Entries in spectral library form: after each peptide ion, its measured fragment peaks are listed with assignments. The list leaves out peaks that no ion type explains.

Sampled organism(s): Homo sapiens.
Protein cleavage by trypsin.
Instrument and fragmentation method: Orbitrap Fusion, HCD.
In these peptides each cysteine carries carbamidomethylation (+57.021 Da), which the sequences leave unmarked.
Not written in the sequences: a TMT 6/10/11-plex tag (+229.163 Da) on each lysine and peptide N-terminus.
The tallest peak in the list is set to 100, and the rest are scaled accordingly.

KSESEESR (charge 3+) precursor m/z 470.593
158.092 / 26 y1-NH3+; 175.118 / 52 y1+; 230.170 / 40 tag ion; 245.124 / 14 y2-NH3+; 262.151 / 100 y2+; 294.218 / 10 b1++;
391.193 / 18 y3+; 402.256 / 26 b3++; 445.770 / 20 b4++; 464.590 / 17 precursor-H2O+++; 510.292 / 53 b5++; 520.243 / 5 y4+;
574.811 / 47 b6++; 607.268 / 15 y5+; 618.325 / 21 b7++; 736.308 / 8 y6+; 823.345 / 17 y7+
Confidence: 0.99

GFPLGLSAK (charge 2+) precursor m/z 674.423
120.080 / 20 imm. F; 183.148 / 9 int(PL-CO); 211.145 / 4 int(PL); 230.170 / 100 tag ion; 259.196 / 7 a1+; 268.164 / 8 int(PLG);
287.191 / 40 b1+; 376.275 / 44 y1+; 406.264 / 52 a2+; 434.258 / 49 b2+; 447.312 / 17 y2+; 531.310 / 7 b3+;
534.344 / 28 y3+; 644.394 / 13 b4+; 647.427 / 9 y4+; 701.417 / 15 b5+; 704.449 / 27 y5+; 814.497 / 9 b6+;
817.541 / 8 y6+; 901.527 / 10 b7+; 914.587 / 49 y7+; 1061.663 / 5 y8+
Confidence: 0.99

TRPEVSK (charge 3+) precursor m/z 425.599
230.170 / 68 tag ion; 244.163 / 13 b2++; 284.175 / 9 b3-NH3++; 331.219 / 8 b1+; 357.210 / 22 b4++; 376.276 / 28 y1+;
445.296 / 15 y2-H2O+; 463.307 / 100 y2+; 470.291 / 73 b2-NH3+; 487.317 / 5 b2+; 562.376 / 45 y3+; 691.417 / 12 y4+;
696.386 / 40 b4-NH3+; 713.411 / 4 b4+; 788.466 / 30 y5+; 795.461 / 5 b5-NH3+
Confidence: 0.99

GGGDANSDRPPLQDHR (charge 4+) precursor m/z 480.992
157.109 / 4 y1-H2O+; 158.092 / 16 y1-NH3+; 175.118 / 49 y1+; 230.168 / 12 tag ion; 312.175 / 100 y2+; 344.212 / 32 b2+;
359.169 / 7 int(SDR); 383.202 / 5 y6++; 401.233 / 26 b3+; 427.205 / 7 y3+; 516.260 / 67 b4+; 521.741 / 17 b9-NH3++;
530.247 / 13 b9++; 555.262 / 10 y4+; 862.457 / 7 y7+
Confidence: 0.99

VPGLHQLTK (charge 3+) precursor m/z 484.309
230.170 / 77 tag ion; 301.243 / 35 a1+; 329.238 / 100 b1+; 350.732 / 5 y4-H2O++; 358.227 / 8 b5-H2O++; 367.229 / 14 b5++;
376.276 / 38 y1+; 431.260 / 11 b6++; 465.297 / 8 b3-H2O+; 477.322 / 47 y2+; 568.401 / 29 a4+; 590.405 / 41 y3+;
596.395 / 69 b4+; 701.436 / 13 y4-NH3+; 718.462 / 20 y4+; 733.450 / 6 b5+
Confidence: 0.99

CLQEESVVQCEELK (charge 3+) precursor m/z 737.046
133.043 / 13 imm. C(cam); 228.133 / 14 int(VQ); 230.170 / 84 tag ion; 241.080 / 15 int(EE-H2O); 259.091 / 11 int(EE); 262.085 / 8 int(CE-CO);
272.069 / 17 int(CE-H2O); 289.096 / 7 int(QC); 290.079 / 11 int(CE); 376.274 / 100 y1+; 390.200 / 21 b1+; 401.111 / 8 int(CEE-H2O);
419.121 / 10 int(CEE); 489.359 / 63 y2+; 503.284 / 39 b2+; 509.262 / 11 y6-H2O++; 618.399 / 50 y3+; 631.343 / 62 b3+;
743.359 / 7 b4-NH3+; 747.443 / 34 y4+; 760.385 / 47 b4+; 861.426 / 7 a5+; 889.430 / 51 b5+; 907.474 / 53 y5+;
948.465 / 9 a6+; 958.446 / 76 b6-H2O+; 976.459 / 89 b6+; 1017.514 / 10 y6-H2O+; 1018.506 / 26 y6-NH3+; 1035.529 / 25 y6+;
1047.527 / 16 a7+; 1057.511 / 26 b7-H2O+; 1075.525 / 44 b7+; 1134.599 / 10 y7+; 1174.595 / 23 b8+
Confidence: 0.99